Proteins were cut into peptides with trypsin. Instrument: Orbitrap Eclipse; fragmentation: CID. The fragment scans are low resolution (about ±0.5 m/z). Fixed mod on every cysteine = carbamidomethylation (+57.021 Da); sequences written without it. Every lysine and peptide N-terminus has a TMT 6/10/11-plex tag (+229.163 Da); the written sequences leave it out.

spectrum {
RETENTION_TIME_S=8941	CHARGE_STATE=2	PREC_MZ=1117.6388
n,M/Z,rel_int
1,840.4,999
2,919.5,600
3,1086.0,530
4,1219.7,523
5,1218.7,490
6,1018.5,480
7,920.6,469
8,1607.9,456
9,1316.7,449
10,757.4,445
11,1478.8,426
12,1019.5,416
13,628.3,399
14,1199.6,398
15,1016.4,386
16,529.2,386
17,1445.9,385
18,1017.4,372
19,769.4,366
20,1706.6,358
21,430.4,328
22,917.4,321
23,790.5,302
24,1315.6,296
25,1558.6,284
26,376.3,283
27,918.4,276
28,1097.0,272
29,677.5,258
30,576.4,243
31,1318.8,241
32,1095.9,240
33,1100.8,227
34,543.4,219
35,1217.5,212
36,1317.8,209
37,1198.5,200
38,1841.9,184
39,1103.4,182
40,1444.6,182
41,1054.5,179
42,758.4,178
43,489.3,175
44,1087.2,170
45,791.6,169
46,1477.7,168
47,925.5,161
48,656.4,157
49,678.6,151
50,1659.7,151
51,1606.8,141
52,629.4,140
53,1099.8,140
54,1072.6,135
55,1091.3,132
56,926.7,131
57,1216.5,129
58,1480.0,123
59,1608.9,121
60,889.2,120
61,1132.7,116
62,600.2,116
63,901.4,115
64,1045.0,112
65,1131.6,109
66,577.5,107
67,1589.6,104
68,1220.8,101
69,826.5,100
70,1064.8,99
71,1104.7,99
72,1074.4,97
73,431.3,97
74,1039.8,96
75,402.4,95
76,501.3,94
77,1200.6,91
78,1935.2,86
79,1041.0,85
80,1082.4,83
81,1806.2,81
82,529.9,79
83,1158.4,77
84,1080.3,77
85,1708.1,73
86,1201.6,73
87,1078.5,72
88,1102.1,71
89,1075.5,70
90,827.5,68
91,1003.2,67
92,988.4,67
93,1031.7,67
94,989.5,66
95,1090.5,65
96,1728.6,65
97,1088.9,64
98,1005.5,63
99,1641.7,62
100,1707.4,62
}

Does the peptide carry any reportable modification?
No reportable modification.

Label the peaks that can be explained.
376.3 -> y1; 489.3 -> y2; 576.4 -> y3; 677.5 -> y4; 790.5 -> y5; 919.5 -> y6; 1018.5 -> y7; 1131.6 -> y8; 1218.7 -> y9; 1477.7 -> y11; 1606.8 -> y12; 430.4 -> b2; 529.2 -> b3; 628.3 -> b4; 757.4 -> b5; 917.4 -> b6; 1016.4 -> b7; 1103.4 -> b8; 1216.5 -> b9; 1315.6 -> b10; 1444.6 -> b11; 901.4 -> y6-H2O; 1198.5 -> b9-H2O; 1641.7 -> b13-NH3; 402.4 -> a2; 501.3 -> a3; 600.2 -> a4; 988.4 -> a7; 431.3 -> b2 13C; 577.5 -> y3 13C; 629.4 -> b4 13C; 758.4 -> b5 13C; 791.6 -> y5 13C

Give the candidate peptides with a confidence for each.
AEVVECVSLVELTSLK 0.99